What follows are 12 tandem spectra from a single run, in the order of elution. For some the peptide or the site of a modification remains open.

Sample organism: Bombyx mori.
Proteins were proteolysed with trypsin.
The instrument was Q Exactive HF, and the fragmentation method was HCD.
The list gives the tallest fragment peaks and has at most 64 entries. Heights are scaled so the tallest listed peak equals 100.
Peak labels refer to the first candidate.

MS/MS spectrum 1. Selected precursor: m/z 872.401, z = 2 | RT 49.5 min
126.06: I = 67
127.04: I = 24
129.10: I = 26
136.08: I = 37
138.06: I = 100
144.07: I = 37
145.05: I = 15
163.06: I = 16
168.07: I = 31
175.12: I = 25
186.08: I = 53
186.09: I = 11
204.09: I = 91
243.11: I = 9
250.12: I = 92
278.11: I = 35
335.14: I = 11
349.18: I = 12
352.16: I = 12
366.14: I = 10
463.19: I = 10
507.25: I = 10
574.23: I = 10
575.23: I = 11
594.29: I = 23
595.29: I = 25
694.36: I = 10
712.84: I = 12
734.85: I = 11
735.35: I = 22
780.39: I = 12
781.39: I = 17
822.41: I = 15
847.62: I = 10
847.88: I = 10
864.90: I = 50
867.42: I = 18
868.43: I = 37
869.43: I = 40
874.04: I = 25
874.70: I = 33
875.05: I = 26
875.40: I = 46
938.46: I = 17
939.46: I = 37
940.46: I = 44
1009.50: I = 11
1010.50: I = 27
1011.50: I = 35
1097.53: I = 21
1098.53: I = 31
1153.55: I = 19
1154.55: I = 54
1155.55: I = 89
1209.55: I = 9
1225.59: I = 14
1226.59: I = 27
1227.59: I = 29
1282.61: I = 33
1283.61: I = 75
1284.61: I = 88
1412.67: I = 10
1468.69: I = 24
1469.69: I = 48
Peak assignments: 175.12 = y_1 +R, 349.18 = y_3 +SS, 507.25 = y_5 +SA, 594.29 = y_6 +S, 780.39 = y_8 +SV, 867.42 = y_9 +S, 938.46 = y_10 +A, 1009.50 = y_11 +A, 1153.55 = y_13 +GS, 278.11 = b_2 +(cam)-GY, 335.14 = b_3 +G, 463.19 = b_4 +Q, 574.23 = b_6-NH3, 250.12 = a_2, 136.08 = imm. Y
Top candidate: (cam)-GYGQGAGSAASSVSSASSR (prob. 70%)
Observed mass: 1742.787 Da

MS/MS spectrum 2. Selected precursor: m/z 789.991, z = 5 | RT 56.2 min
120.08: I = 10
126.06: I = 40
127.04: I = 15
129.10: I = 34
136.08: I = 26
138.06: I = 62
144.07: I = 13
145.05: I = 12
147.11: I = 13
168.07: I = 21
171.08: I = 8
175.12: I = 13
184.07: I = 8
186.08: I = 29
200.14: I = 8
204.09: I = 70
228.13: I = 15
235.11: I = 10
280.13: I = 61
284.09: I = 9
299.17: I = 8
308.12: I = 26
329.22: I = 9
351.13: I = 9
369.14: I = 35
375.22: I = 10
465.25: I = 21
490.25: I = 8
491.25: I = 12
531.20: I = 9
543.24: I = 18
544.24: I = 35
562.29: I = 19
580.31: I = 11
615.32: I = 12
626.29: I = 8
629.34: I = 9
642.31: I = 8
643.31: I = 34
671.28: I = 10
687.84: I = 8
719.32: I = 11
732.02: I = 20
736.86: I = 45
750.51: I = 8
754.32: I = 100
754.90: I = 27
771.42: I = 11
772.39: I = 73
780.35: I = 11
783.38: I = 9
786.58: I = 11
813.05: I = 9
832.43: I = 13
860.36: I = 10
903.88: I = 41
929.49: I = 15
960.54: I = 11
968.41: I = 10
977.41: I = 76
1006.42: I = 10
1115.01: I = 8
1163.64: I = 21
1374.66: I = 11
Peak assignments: 147.11 = y_1 +K, 832.43 = y_7, 929.49 = y_8 +P, 465.25 = y_8 2+, 754.90 = y_14 2+, 329.22 = b_3 +KSI, 129.10 = y_1-H2O
Top candidate: KSIPGEEEGVGGVGANHAPPDDNHAPPAADKPPPEPQHK as its M+2 isotope (prob. 30%); or KSIPGEEEGVGGVGAN(deam)HAPPDDNHAPPAADKPPPEPQHK as its M+1 isotope (prob. 15%); or KSIPGEEEGVGGVGANHAPPDDN(deam)HAPPAADKPPPEPQHK as its M+1 isotope (prob. 15%)
Observed mass: 3944.919 Da (M+2 peak)

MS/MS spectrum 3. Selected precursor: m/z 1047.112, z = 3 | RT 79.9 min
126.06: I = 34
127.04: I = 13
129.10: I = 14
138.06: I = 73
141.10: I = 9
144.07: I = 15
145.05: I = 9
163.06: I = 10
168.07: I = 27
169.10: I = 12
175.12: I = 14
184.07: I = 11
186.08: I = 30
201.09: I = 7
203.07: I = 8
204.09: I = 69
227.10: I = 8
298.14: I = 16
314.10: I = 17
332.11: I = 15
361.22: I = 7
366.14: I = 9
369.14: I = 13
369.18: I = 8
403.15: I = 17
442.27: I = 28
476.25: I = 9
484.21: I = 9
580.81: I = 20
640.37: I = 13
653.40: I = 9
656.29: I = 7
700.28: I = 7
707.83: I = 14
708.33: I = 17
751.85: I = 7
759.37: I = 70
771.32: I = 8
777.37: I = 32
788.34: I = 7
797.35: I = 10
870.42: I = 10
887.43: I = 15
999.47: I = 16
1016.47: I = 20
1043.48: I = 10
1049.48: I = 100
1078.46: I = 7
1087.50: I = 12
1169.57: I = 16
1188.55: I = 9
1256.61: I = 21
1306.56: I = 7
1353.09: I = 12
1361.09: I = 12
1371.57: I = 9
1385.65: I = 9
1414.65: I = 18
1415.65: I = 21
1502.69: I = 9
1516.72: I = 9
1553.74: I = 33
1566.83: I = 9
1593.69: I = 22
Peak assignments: 175.12 = y_1 +R, 361.22 = y_3 +SV, 476.25 = y_4 +D, 759.37 = y_7 +PAD, 887.43 = y_8 +Q, 1016.47 = y_9 +E, 1087.50 = y_10 +A, 1188.55 = y_11 +T, 1414.65 = y_13 +PE, 707.83 = y_13 2+, 203.07 = b_2 +DS, 332.11 = b_3 +E, 403.15 = b_4 +A, 700.28 = b_7 +PAE, 771.32 = b_8 +A, 314.10 = b_3-H2O, 298.14 = internal EAP, 369.18 = internal EAPA, 484.21 = internal PAEAD, 656.29 = internal PETAEQ, 708.33 = y_13 2+ M+1, 1415.65 = y_13 M+1
Top candidate: DSEAPAEADATM(ox)DTSESPETAEQPADDSVR as its M+1 isotope (prob. 90%)
Observed mass: 3138.314 Da (M+1 peak); Residues whose order the peaks leave open: D1-S2, P5-E7, D9-S17, P18-E19, P24-D26, S28-V29

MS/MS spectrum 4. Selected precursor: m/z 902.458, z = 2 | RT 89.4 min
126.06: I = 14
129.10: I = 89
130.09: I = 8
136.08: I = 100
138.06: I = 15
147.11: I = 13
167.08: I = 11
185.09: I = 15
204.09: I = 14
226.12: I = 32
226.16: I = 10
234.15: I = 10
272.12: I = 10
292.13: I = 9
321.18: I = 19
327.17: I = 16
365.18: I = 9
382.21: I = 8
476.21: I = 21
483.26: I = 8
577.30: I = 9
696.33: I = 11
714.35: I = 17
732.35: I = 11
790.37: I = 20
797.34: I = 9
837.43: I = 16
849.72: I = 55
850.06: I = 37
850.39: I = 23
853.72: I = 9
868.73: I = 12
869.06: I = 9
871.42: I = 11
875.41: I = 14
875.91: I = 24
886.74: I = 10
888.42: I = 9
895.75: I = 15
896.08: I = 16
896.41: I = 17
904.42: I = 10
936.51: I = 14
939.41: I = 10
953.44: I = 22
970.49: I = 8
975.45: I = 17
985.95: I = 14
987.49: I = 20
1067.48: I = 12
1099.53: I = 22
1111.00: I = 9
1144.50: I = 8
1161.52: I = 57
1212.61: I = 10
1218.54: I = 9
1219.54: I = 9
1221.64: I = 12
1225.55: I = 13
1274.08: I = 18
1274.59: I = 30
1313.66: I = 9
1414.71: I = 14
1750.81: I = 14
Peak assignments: 147.11 = y_1 +K, 871.42 = y_8, 970.49 = y_9 +V, 1099.53 = y_10 +E, 1212.61 = y_11 +I, 1313.66 = y_12 +T, 1414.71 = y_13 +T, 129.10 = y_1-H2O, 130.09 = y_1-NH3, 272.12 = b_3-H2O, 136.08 = imm. Y
Top candidate: TSTVTTIEVTQSASSYK as its M+1 isotope (prob. 90%)
Observed mass: 1802.901 Da (M+1 peak); Residues whose order the peaks leave open: T1-V4, T10-Y16

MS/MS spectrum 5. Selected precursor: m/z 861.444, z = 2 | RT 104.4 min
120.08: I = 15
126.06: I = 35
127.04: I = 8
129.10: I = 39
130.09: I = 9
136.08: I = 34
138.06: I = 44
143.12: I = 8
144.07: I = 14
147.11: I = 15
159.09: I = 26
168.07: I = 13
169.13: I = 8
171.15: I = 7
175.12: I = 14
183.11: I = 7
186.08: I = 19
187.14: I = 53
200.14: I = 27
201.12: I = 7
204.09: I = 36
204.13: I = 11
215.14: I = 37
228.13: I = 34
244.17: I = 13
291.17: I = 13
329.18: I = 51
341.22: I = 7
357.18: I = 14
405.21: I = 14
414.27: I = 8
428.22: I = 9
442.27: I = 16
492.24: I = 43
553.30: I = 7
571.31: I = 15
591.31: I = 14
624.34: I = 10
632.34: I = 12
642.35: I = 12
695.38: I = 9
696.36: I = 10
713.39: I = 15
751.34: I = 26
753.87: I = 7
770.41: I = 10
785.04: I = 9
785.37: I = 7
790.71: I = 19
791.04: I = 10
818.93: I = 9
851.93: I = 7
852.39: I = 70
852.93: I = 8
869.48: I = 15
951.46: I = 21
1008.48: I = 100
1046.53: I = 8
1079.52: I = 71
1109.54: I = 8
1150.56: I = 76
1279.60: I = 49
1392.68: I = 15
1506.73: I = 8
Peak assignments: 147.11 = y_1 +K, 204.13 = y_2 +G, 291.17 = y_3 +S, 405.21 = y_4 +N, 492.24 = y_5 +S, 591.31 = y_6 +V, 751.34 = y_7 +C(cam), 852.39 = y_8 +T, 951.46 = y_9 +V, 1008.48 = y_10 +G, 1079.52 = y_11 +A, 1150.56 = y_12 +A, 1279.60 = y_13 +E, 1392.68 = y_14 +L, 1506.73 = y_15 +N, 753.87 = y_15 2+, 215.14 = b_2 +TL, 329.18 = b_3 +N, 442.27 = b_4 +L, 571.31 = b_5 +E, 642.35 = b_6 +A, 713.39 = b_7 +A, 770.41 = b_8 +G, 869.48 = b_9 +V, 129.10 = y_1-H2O, 130.09 = y_1-NH3, 553.30 = b_5-H2O, 624.34 = b_6-H2O, 695.38 = b_7-H2O, 696.36 = b_7-NH3, 187.14 = a_2, 414.27 = a_4, 851.93 = parent-H2O 2+, 183.11 = internal VT-H2O, 200.14 = internal LN-CO, 201.12 = internal VT, 228.13 = internal LN, 341.22 = internal LNL, 357.18 = internal NLE, 428.22 = internal NLEA
Top candidate: TLNLEAAGVTC(cam)VSNSGK as its M+1 isotope (prob. 99%)
Observed mass: 1720.873 Da (M+1 peak); Residues whose order the peaks leave open: T1-L2

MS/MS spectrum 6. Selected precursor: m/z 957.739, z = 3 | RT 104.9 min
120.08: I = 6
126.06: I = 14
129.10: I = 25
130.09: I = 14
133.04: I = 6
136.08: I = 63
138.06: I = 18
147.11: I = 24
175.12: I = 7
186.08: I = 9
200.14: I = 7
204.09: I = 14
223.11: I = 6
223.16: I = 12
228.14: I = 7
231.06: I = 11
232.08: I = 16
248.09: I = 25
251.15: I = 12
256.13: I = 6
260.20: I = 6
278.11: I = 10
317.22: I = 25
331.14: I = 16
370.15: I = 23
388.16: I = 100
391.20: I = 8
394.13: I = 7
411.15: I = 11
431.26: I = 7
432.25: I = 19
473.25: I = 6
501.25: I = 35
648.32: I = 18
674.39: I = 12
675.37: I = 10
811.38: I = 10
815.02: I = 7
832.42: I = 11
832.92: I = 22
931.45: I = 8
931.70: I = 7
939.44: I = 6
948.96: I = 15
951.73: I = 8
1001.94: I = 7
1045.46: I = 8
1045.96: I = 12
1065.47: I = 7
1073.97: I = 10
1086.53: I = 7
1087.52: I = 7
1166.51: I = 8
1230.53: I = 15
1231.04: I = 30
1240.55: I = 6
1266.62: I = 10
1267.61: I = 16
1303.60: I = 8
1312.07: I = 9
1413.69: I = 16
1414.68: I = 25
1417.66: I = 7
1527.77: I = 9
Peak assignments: 248.09 = y_2 +ND, 411.15 = y_3 +Y, 232.08 = b_2 +C(cam)A, 331.14 = b_3 +V, 1303.60 = b_11, 1001.94 = b_17 2+, 1045.46 = b_18 2+ +S, 1073.97 = b_19 2+ +G, 1230.53 = b_22 2+ +PSE, 1312.07 = b_23 2+ +Y, 231.06 = y_2-NH3, 394.13 = y_3-NH3, 1065.47 = b_19-NH3 2+, 133.04 = a_1, 951.73 = parent-NH3 3+, 120.08 = imm. F, 136.08 = imm. Y, 1045.96 = b_18 2+ M+1, 1231.04 = b_22 2+ M+1
Top candidate: C(cam)AVYC(cam)ATHVIQHPGC(cam)TFSGPSEYND as its M+1 isotope (prob. 90%)
Observed mass: 2870.195 Da (M+1 peak); Residues whose order the peaks leave open: C1-A2, Y4-Q11, H12-F17, P20-E22, N24-D25

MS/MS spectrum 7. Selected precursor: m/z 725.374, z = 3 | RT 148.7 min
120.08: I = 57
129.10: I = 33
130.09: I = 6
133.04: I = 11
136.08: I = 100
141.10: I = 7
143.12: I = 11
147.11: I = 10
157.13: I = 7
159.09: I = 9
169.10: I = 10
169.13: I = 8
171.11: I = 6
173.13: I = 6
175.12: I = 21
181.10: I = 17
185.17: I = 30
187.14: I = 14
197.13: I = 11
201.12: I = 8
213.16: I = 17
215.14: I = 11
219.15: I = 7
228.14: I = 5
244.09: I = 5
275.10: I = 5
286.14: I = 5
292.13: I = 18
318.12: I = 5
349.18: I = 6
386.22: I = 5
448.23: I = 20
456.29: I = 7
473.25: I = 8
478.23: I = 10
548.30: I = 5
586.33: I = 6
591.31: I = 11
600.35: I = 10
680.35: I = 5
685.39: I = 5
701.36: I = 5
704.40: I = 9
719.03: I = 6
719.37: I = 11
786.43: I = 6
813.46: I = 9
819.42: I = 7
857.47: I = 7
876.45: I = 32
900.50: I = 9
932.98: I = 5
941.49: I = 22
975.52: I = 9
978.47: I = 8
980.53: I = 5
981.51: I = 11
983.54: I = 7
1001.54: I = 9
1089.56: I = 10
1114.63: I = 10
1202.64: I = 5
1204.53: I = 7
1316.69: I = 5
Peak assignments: 175.12 = y_1 +R, 349.18 = y_3 +SS, 478.23 = y_4 +E, 591.31 = y_5 +L, 704.40 = y_6 +L, 819.42 = y_7 +D, 876.45 = y_8 +G, 975.52 = y_9 +V, 1089.56 = y_10 +N, 1202.64 = y_11 +L, 1316.69 = y_12 +N, 941.49 = y_17 2+, 292.13 = b_2 +YQ, 932.98 = y_17-NH3 2+, 275.10 = b_2-NH3, 719.03 = parent-H2O 3+, 719.37 = parent-NH3 3+, 286.14 = internal GDL, 136.08 = imm. Y
Top candidate: YQTLVDHNLNVGDLLESSR as its M+1 isotope (prob. 99%)
Observed mass: 2173.100 Da (M+1 peak); Residues whose order the peaks leave open: Y1-Q2, T3-H7

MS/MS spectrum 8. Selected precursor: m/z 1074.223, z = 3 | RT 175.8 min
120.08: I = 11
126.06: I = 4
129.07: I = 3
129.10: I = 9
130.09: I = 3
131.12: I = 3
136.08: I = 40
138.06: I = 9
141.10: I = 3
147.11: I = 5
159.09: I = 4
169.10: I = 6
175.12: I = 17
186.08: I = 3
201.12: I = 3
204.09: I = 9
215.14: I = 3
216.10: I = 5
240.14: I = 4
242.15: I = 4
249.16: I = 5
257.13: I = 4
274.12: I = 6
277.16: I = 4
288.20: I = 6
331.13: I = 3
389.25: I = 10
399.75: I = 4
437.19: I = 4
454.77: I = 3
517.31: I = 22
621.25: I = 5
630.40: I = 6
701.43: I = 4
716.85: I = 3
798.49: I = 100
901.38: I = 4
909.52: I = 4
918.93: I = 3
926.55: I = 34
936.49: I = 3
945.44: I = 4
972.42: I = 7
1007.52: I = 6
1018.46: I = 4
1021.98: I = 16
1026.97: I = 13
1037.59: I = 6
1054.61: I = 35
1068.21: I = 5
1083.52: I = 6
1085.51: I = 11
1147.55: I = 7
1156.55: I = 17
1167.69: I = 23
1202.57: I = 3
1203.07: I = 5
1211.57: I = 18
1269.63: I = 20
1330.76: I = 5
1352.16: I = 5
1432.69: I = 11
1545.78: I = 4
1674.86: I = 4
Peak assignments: 175.12 = y_1 +R, 288.20 = y_2 +I, 389.25 = y_3 +T, 517.31 = y_4 +Q, 630.40 = y_5 +I, 701.43 = y_6 +A, 798.49 = y_7 +P, 399.75 = y_7 2+, 926.55 = y_8 +Q, 1054.61 = y_9 +Q, 1167.69 = y_10 +L, 1330.76 = y_11 +Y, 1674.86 = y_14 +DDN, 216.10 = b_2 +NT, 901.38 = b_8, 972.42 = b_9 +A, 1085.51 = b_10 +L, 1156.55 = b_11 +A, 1269.63 = b_12 +L, 1432.69 = b_13 +Y, 716.85 = b_13 2+, 1545.78 = b_14 +L, 945.44 = b_17 2+ +DDN, 1026.97 = b_18 2+ +Y, 1083.52 = b_19 2+ +L, 1147.55 = b_20 2+ +Q, 1211.57 = b_21 2+ +Q, 1352.16 = b_24 2+ +PAI, 909.52 = y_8-NH3, 454.77 = y_8-H2O 2+, 1037.59 = y_9-NH3, 1018.46 = b_18-NH3 2+, 1202.57 = b_21-H2O 2+, 1203.07 = b_21-NH3 2+, 1068.21 = parent-NH3 3+, 141.10 = internal PA-CO, 169.10 = internal PA, 215.14 = internal TI, 242.15 = internal LQ, 249.16 = internal LY-CO, 257.13 = internal QQ, 277.16 = internal LY, 120.08 = imm. F, 136.08 = imm. Y
Top candidate: NTQDFTGHALALYLDDNYLQQPAIQTIR as its M+1 isotope (prob. 99%)
Observed mass: 3219.647 Da (M+1 peak); Residues whose order the peaks leave open: N1-T2, Q3-H8, D15-N17

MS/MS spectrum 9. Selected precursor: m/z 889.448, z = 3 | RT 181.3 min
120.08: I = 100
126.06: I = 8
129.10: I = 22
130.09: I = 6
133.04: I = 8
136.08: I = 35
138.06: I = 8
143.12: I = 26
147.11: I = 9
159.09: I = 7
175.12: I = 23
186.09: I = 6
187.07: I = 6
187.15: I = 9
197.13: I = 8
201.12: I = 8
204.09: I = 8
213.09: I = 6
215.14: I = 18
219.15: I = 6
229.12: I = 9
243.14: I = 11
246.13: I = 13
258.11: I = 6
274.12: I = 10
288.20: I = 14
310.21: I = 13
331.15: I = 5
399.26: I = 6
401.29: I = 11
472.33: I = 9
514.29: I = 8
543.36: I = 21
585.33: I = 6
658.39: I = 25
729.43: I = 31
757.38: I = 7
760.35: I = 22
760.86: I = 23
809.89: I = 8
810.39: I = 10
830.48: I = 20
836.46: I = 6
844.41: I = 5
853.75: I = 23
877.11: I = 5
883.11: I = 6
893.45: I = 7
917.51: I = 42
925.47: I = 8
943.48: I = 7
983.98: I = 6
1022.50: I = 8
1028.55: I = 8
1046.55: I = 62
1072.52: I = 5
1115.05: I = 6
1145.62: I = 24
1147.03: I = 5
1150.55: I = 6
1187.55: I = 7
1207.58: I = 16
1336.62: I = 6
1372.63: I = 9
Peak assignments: 175.12 = y_1 +R, 288.20 = y_2 +L, 401.29 = y_3 +I, 472.33 = y_4 +A, 543.36 = y_5 +A, 658.39 = y_6 +D, 729.43 = y_7 +A, 830.48 = y_8 +T, 917.51 = y_9 +S, 1046.55 = y_10 +E, 1145.62 = y_11 +V, 215.14 = b_2 +LT, 399.26 = b_4 +LA, 514.29 = b_5 +D, 585.33 = b_6 +A, 757.38 = b_8 +GD, 844.41 = b_9 +S, 943.48 = b_10 +V, 1072.52 = b_11 +E, 1187.55 = b_12 +D, 1372.63 = b_14 +AN, 1028.55 = y_10-H2O, 197.13 = b_2-H2O, 310.21 = b_3-H2O, 925.47 = b_10-H2O, 187.15 = a_2, 883.11 = parent-NH3 3+, 186.09 = internal AN, 187.07 = internal AD, 201.12 = internal VE-CO, 229.12 = internal VE, 258.11 = internal ADA, 120.08 = imm. F
Top candidate: LTLADAGDSVEDANFVESTADAAILR as its M+2 isotope (prob. 99%)
Observed mass: 2665.322 Da (M+2 peak); Residues whose order the peaks leave open: L1-T2, L3-A4, G7-D8, A13-N14

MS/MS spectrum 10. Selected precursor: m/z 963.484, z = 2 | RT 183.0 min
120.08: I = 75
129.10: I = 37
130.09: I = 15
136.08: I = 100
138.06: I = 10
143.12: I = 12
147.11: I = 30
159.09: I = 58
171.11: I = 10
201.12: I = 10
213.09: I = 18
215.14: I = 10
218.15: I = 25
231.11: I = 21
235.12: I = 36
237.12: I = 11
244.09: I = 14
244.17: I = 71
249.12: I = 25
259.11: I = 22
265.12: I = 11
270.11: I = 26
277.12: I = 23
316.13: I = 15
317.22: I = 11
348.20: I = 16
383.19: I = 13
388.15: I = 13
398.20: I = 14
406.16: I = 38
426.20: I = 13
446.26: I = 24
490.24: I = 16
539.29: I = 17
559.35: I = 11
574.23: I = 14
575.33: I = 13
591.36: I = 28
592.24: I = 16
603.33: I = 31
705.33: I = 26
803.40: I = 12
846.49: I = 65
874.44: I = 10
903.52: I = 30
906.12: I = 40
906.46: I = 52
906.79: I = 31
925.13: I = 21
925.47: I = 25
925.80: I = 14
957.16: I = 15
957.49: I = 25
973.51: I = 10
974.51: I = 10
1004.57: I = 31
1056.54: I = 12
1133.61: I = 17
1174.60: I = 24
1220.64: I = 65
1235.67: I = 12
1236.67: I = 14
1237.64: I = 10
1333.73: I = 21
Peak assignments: 147.11 = y_1 +K, 218.15 = y_2 +A, 317.22 = y_3 +V, 446.26 = y_4 +E, 559.35 = y_5 +I, 846.49 = y_8 +SSL, 903.52 = y_9 +G, 1004.57 = y_10 +T, 1133.61 = y_11 +E, 1220.64 = y_12 +S, 1333.73 = y_13 +L, 277.12 = b_2 +EF, 406.16 = b_3 +E, 592.24 = b_4 +W, 705.33 = b_5 +L, 129.10 = y_1-H2O, 130.09 = y_1-NH3, 201.12 = y_2-NH3, 259.11 = b_2-H2O, 388.15 = b_3-H2O, 574.23 = b_4-H2O, 249.12 = a_2, 143.12 = internal VA-CO, 171.11 = internal VA, 316.13 = internal EW, 120.08 = imm. F, 159.09 = imm. W
Top candidate: EFEWLSETGSSLIEVAK as its M+1 isotope (prob. 99%)
Observed mass: 1924.953 Da (M+1 peak); Residues whose order the peaks leave open: E1-F2, S10-L12

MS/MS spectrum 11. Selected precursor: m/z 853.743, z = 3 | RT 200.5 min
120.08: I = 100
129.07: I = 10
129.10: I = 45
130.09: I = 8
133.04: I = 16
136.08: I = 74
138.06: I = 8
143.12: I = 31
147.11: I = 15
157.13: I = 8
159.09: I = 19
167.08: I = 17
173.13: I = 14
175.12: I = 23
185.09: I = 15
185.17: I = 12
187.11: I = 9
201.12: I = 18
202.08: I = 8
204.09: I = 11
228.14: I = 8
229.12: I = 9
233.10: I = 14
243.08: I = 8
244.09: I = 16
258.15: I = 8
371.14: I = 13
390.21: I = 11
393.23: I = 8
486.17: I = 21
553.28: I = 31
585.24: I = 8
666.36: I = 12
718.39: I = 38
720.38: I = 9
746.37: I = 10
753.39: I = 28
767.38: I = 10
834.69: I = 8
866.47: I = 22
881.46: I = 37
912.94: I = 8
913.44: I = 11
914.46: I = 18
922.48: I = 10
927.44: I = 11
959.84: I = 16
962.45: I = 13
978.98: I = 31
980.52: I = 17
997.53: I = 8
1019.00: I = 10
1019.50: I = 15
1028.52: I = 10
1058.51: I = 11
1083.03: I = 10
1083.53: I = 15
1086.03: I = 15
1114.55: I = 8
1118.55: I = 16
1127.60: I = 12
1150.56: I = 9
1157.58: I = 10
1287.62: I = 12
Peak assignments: 1058.51 = y_9, 1157.58 = y_10 +V, 914.46 = y_16 2+, 978.98 = y_17 2+ +E, 1028.52 = y_18 2+ +V, 1086.03 = y_19 2+ +D, 243.08 = b_2-H2O, 371.14 = b_3-H2O, 486.17 = b_4-H2O, 585.24 = b_5-H2O, 233.10 = a_2, 120.08 = imm. F
Top candidate: EMQDVESNLQEVVFDHLHATAF (prob. 90%)
Observed mass: 2558.207 Da; Specificity: one end was not made by the enzyme; Residues whose order the peaks leave open: E1-Q3, S7-V12, F14-F22

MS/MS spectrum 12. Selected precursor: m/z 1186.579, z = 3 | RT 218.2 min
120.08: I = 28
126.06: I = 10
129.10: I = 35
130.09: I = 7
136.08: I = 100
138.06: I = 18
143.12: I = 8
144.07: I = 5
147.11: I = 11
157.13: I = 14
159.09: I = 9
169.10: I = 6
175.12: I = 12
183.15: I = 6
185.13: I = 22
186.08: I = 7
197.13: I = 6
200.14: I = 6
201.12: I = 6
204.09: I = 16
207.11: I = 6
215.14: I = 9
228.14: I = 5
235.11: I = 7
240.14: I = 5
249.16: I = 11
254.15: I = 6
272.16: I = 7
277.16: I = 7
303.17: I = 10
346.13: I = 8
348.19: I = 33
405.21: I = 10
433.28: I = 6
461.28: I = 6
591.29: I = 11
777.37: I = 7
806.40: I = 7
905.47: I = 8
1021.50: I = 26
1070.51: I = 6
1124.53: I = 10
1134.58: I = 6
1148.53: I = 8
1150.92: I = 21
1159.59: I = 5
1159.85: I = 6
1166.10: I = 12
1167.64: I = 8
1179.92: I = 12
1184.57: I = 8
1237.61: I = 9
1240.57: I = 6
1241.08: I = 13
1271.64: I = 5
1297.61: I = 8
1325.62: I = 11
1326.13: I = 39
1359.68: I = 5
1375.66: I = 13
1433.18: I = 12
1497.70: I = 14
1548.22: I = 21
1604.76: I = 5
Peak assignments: 147.11 = y_1 +K, 405.21 = y_4 +NSG, 591.29 = y_5 +W, 777.37 = y_6 +W, 1021.50 = y_8 +PF, 1134.58 = y_9 +L, 1271.64 = y_10 +H, 1241.08 = y_19 2+, 1297.61 = y_20 2+ +L, 1326.13 = y_21 2+ +G, 1375.66 = y_22 2+ +V, 1433.18 = y_23 2+ +D, 1497.70 = y_24 2+ +E, 1548.22 = y_25 2+ +T, 1604.76 = y_26 2+ +L, 1124.53 = y_27 3+ +Y, 185.13 = b_2 +IA, 348.19 = b_3 +Y, 461.28 = b_4 +L, 806.40 = b_7 +TED, 905.47 = b_8 +V, 129.10 = y_1-H2O, 130.09 = y_1-NH3, 157.13 = a_2, 433.28 = a_4, 1179.92 = parent-H2O 3+, 197.13 = internal LT-H2O, 207.11 = internal AY-CO, 215.14 = internal LT, 235.11 = internal AY, 249.16 = internal YL-CO, 277.16 = internal YL, 346.13 = internal TED, 120.08 = imm. F, 136.08 = imm. Y, 159.09 = imm. W
Top candidate: IAYLTEDVGLN(deam)AYYYYFHSHLPFWWNSGK as its M+2 isotope (prob. 90%)
Observed mass: 3556.715 Da (M+2 peak); Residues whose order the peaks leave open: I1-A2, N11-S19, P22-F23, N26-G28